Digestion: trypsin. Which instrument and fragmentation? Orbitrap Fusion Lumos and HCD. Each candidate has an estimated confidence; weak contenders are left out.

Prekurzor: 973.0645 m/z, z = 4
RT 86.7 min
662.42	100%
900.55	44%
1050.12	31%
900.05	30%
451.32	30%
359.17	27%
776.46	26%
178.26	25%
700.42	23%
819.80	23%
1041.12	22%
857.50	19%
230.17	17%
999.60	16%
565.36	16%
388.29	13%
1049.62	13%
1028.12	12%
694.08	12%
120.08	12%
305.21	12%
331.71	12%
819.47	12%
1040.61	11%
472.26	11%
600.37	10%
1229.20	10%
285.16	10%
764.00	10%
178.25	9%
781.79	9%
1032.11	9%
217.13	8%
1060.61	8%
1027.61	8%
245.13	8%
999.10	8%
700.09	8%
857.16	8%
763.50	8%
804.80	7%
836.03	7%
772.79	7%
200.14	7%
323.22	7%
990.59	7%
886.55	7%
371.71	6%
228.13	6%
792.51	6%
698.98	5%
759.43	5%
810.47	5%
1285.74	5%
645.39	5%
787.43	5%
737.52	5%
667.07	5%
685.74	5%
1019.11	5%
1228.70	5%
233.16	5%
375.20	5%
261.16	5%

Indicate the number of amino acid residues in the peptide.
The peptide is 24 residues long.

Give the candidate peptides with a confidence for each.
(tmtpro)-K(tmtpro)QK(tmtpro)VEGSEPTTPFNLFIGNLNPNK(tmtpro), probability 99%

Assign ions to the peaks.
451.32	y1 +K(tmtpro)
565.36	y2 +N
662.42	y3 +P
331.71	y3^2
776.46	y4 +N
1060.61	y7 +GNL
737.52	b1 +(tmtpro)-K(tmtpro)
698.98	b4^2 +QK(tmtpro)V
763.50	b5^2 +E
900.05	b8^2 +GSE
600.37	b8^3
999.10	b10^2 +PT
1049.62	b11^2 +T
700.09	b11^3
1228.70	b14^2 +PFN
819.47	b14^3
857.16	b15^3 +L
645.39	y3-NH3
759.43	y4-NH3
1040.61	b11-H2O^2
1041.12	b11-NH3^2
200.14	NL-CO internal
217.13	PF-CO internal
228.13	NL internal
233.16	LF-CO internal
245.13	PF internal
261.16	LF internal
285.16	IGN internal
359.17	PFN internal
375.20	FNL internal
472.26	PFNL internal
120.08	imm F
305.21	whole tag
764.00	b5^2+i
819.80	b14^3+i
857.50	b15^3+i
900.55	b8^2+i
999.60	b10^2+i
1050.12	b11^2+i
1229.20	b14^2+i